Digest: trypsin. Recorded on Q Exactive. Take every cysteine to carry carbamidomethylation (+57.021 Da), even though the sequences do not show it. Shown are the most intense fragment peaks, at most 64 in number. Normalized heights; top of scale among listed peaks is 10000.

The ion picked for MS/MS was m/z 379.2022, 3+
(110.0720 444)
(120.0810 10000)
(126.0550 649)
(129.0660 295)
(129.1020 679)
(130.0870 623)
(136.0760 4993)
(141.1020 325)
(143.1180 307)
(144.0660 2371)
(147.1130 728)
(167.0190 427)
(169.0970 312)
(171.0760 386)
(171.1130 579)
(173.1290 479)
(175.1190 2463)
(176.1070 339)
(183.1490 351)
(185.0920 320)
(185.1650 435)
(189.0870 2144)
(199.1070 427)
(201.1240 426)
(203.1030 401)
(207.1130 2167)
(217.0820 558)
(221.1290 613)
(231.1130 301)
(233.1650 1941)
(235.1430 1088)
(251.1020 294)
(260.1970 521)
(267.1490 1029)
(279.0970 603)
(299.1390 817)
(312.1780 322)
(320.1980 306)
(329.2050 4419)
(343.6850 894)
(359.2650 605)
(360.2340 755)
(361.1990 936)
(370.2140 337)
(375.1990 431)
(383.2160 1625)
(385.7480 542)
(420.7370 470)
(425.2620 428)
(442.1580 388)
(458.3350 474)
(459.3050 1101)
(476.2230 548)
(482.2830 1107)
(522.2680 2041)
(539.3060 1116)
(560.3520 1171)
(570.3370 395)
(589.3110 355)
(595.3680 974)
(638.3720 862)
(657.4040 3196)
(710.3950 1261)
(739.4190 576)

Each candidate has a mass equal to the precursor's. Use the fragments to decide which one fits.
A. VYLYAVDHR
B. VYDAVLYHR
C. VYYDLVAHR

C, namely VYYDLVAHR.

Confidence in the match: 99%
What each peak is: 175.12 [y1], 312.18 [y2], 383.22 [y3], 482.28 [y4], 595.37 [y5], 710.40 [y6], 235.14 [a2], 442.16 [int YYD], 110.07 [immonium H], 136.08 [immonium Y]